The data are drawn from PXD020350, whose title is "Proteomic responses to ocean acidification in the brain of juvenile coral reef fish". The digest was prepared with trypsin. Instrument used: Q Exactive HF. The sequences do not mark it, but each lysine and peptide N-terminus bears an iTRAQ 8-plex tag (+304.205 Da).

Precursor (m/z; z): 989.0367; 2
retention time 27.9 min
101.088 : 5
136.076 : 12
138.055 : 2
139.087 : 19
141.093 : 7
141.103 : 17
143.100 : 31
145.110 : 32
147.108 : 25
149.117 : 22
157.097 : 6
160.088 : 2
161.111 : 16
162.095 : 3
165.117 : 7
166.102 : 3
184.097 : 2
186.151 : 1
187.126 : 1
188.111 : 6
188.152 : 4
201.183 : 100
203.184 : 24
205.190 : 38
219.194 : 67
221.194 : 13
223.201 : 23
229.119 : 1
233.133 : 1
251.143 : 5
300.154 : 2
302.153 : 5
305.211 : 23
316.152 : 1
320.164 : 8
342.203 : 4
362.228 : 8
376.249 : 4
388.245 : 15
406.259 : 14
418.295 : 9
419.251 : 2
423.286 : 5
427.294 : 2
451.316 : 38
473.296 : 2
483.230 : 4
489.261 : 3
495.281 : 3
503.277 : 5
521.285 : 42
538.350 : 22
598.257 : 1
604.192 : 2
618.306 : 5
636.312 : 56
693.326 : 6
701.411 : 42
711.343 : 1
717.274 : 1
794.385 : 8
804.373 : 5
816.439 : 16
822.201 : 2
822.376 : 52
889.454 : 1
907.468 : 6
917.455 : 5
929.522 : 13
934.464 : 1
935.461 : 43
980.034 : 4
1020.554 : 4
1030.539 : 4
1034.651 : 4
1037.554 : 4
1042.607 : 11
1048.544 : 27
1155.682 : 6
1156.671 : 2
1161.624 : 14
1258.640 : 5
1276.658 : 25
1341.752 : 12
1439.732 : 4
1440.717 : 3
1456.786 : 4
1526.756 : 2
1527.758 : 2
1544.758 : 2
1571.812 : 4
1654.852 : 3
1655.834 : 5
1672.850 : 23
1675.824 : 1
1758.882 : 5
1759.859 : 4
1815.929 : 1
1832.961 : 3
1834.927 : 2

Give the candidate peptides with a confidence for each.
TDDGEILLDYSK
Certainty: 99%
Alternatives: n/a

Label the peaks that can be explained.
451.316 is y1, 538.350 is y2, 701.411 is y3, 816.439 is y4, 929.522 is y5, 1042.607 is y6, 1155.682 is y7, 1341.752 is y9, 1456.786 is y10, 1571.812 is y11, 406.259 is b1, 521.285 is b2, 636.312 is b3, 822.376 is b5, 935.461 is b6, 1048.544 is b7, 1161.624 is b8, 1276.658 is b9, 1526.756 is b11, 503.277 is b2-H2O, 618.306 is b3-H2O, 917.455 is b6-H2O, 1030.539 is b7-H2O, 1258.640 is b9-H2O, 794.385 is a5, 907.468 is a6, 1020.554 is a7, 980.034 is precursor-H2O²⁺, 229.119 is int LD, 300.154 is int GEI, 342.203 is int LLD, 136.076 is imm(Y), 305.211 is cleaved tag, 1527.758 is b11 M+1

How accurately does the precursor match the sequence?
The error is +1.3 ppm relative to the theoretical m/z of 989.0355.

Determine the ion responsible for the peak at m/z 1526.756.
The annotation at m/z 1526.756 is b11, which stands for the first 11 residues (TDDGEILLDYS), charge 1+.